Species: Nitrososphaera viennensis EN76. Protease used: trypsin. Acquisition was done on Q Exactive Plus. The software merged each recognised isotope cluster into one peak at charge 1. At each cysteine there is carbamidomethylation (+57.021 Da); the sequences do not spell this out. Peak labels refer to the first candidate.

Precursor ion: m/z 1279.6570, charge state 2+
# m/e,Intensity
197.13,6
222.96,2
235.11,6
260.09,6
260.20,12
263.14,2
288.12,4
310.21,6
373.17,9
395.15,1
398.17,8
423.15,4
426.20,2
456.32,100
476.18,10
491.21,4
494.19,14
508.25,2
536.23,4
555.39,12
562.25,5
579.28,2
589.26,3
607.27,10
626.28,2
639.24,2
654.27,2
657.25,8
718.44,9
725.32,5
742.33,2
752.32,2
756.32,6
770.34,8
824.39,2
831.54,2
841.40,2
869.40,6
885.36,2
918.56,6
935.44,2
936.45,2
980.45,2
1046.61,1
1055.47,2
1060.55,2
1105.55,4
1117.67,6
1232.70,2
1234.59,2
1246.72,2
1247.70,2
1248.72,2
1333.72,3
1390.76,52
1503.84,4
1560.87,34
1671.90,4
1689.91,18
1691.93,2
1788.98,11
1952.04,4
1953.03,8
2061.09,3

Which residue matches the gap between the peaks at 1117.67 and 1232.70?
The gap amounts to 115.03; the matching residue is aspartate (D) at residue mass 115.03.

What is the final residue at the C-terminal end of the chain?
Lysine (K).

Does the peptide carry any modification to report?
The answer is no.

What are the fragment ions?
260.20 y2; 456.32 y4; 555.39 y5; 718.44 y6; 831.54 y7; 918.56 y8; 1046.61 y9; 1117.67 y10; 1232.70 y11; 1333.72 y12; 1390.76 y13; 1503.84 y14; 1560.87 y15; 1689.91 y16; 1788.98 y17; 1952.04 y18; 373.17 b4; 536.23 b5; 607.27 b6; 770.34 b7; 869.40 b8; 1055.47 b10; 1671.90 y16-H2O; 589.26 b6-H2O; 752.32 b7-H2O; 579.28 a6; 197.13 int VP; 235.11 int YA; 260.09 int SGD; 263.14 int YV; 288.12 int TDA; 310.21 int PVL; 398.17 int YAY; 423.15 int SGDY

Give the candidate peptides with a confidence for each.
LSGDYAYVEGIGTDAQSLYVPVLK - very high

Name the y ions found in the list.
y2, y4, y5, y6, y7, y8, y9, y10, y11, y12, y13, y14, y15, y16, y17 and y18.

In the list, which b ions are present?
b4, b5, b6, b7, b8 and b10.